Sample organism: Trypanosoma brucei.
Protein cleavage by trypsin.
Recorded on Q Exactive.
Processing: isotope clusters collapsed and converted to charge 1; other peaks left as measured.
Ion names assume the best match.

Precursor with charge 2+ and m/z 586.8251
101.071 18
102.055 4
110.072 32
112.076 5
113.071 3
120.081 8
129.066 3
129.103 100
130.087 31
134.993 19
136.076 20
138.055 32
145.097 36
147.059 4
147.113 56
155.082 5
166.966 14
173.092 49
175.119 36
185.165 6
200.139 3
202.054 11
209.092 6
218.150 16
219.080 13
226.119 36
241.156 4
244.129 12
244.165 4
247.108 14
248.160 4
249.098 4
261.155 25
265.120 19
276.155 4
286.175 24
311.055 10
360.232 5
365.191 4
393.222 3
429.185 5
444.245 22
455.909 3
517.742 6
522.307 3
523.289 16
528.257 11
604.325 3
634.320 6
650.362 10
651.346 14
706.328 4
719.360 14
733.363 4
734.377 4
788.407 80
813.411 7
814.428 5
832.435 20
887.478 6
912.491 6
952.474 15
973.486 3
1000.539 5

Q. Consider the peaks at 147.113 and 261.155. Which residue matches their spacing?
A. Between the peaks lies a gap of 114.042, matching asparagine (N), for which the residue mass is 114.043.

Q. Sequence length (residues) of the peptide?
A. 10 residues long.

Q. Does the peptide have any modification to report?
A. No, there is none to report.

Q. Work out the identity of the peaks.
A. 147.113 (y1), 261.155 (y2), 523.289 (y4), 651.346 (y5), 788.407 (y6), 887.478 (y7), 444.245 (y7²⁺), 1000.539 (y8), 173.092 (b2), 286.175 (b3), 522.307 (b5), 650.362 (b6), 813.411 (b7), 912.491 (b8), 129.103 (y1-H2O), 130.087 (y1-NH3), 244.129 (y2-NH3), 634.320 (y5-NH3), 155.082 (b2-H2O), 145.097 (a2), 365.191 (internal VHQ), 429.185 (internal HQY), 528.257 (internal VHQY), 101.071 (imm Q), 110.072 (imm H), 136.076 (imm Y)

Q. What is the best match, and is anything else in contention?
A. TALVHQYVNK 0.99